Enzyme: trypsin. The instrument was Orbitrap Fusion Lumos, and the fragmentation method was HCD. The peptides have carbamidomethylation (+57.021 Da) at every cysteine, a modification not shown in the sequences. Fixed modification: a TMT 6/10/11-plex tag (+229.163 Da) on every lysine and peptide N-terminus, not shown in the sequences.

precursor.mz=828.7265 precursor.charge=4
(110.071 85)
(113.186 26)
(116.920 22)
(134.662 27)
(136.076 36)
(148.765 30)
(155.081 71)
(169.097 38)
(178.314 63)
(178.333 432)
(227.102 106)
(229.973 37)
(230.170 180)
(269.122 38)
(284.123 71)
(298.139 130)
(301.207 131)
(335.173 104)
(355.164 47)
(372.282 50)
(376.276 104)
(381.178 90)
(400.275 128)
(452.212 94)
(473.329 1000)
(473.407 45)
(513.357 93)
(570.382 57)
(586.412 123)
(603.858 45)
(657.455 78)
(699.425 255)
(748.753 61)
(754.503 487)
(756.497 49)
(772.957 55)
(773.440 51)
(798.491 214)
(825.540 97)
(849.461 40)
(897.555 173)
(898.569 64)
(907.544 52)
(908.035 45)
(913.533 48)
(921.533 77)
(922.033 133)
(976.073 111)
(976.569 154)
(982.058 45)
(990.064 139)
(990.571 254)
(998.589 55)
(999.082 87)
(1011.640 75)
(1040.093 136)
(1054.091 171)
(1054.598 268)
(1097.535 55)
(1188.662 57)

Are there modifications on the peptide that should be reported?
No.

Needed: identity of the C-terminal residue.
K = lysine.

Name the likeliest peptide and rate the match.
AVLGEVVLYSGARPLSHQPGPEAPALPK
Posterior probability: 99%
Competing matches: n/a

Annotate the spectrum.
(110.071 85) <immonium H>
(113.186 26) <?>
(116.920 22) <?>
(134.662 27) <?>
(136.076 36) <immonium Y>
(148.765 30) <?>
(155.081 71) <PG internal>
(169.097 38) <AP internal>
(178.314 63) <?>
(178.333 432) <?>
(227.102 106) <PE internal>
(229.973 37) <?>
(230.170 180) <whole tag>
(269.122 38) <?>
(284.123 71) <GPE internal>
(298.139 130) <PEA internal>
(301.207 131) <b1>
(335.173 104) <?>
(355.164 47) <GPEA internal>
(372.282 50) <a2>
(376.276 104) <y1>
(381.178 90) <PGPE internal>
(400.275 128) <b2>
(452.212 94) <PGPEA internal>
(473.329 1000) <y2>
(473.407 45) <?>
(513.357 93) <b3>
(570.382 57) <b4>
(586.412 123) <y3>
(603.858 45) <?>
(657.455 78) <y4>
(699.425 255) <b5>
(748.753 61) <?>
(754.503 487) <y5>
(756.497 49) <?>
(772.957 55) <b13²⁺>
(773.440 51) <?>
(798.491 214) <b6>
(825.540 97) <y6>
(849.461 40) <?>
(897.555 173) <b7>
(898.569 64) <?>
(907.544 52) <?>
(908.035 45) <?>
(913.533 48) <?>
(921.533 77) <b16²⁺>
(922.033 133) <b16²⁺ 13C>
(976.073 111) <?>
(976.569 154) <?>
(982.058 45) <?>
(990.064 139) <b17²⁺>
(990.571 254) <b17²⁺ 13C>
(998.589 55) <?>
(999.082 87) <?>
(1011.640 75) <?>
(1040.093 136) <?>
(1054.091 171) <b18²⁺>
(1054.598 268) <b18²⁺ 13C>
(1097.535 55) <?>
(1188.662 57) <?>

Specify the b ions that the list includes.
b1, b2, b3, b4, b5, b6, b7, b13, b16, b17 and b18.

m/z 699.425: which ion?
m/z 699.425 is assigned as b5, that is, the first 5 residues (AVLGE), charge 1+.